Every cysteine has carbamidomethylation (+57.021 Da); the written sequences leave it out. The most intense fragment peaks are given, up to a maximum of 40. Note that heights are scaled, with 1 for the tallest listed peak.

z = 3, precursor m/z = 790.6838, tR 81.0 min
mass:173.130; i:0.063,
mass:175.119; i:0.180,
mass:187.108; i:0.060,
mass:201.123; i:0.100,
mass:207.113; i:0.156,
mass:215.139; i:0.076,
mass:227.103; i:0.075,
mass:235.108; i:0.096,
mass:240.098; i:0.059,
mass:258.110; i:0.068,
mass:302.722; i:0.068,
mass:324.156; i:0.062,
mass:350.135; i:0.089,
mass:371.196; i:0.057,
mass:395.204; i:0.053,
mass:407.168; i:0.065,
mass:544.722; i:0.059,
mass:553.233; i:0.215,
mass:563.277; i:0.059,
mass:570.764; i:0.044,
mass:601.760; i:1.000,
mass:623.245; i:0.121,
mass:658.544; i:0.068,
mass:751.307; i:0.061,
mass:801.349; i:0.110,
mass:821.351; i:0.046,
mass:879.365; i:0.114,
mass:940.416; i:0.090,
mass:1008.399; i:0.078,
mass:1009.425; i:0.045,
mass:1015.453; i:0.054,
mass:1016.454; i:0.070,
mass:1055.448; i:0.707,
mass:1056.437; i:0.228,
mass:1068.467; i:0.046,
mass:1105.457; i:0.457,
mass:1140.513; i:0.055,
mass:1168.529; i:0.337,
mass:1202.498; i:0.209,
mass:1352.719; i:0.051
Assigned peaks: {"175.119": "y1 +R", "751.307": "y6", "879.365": "y7 +Q", "1008.399": "y8 +E", "1105.457": "y9 +P", "553.233": "y9++", "601.760": "y10++ +P", "1068.467": "y18++", "235.108": "b2 +AY", "940.416": "b8", "1055.448": "b9 +D", "1168.529": "b10 +L", "544.722": "y9-NH3++", "207.113": "a2", "227.103": "int. PE", "240.098": "int. EQ-H2O", "258.110": "int. EQ", "324.156": "int. PPE"}
Top candidate: AYTGREFDDLPPEQQ[Deamidated]SEACR
P(correct): 35%
Runners-up: anything else (prob. 65%)

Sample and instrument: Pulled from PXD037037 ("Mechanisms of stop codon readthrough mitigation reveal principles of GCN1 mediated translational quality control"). Species in the dataset: Caenorhabditis elegans and Homo sapiens. The protein sample was treated with trypsin for digestion. Fragment spectra were generated by HCD and measured on Q Exactive HF.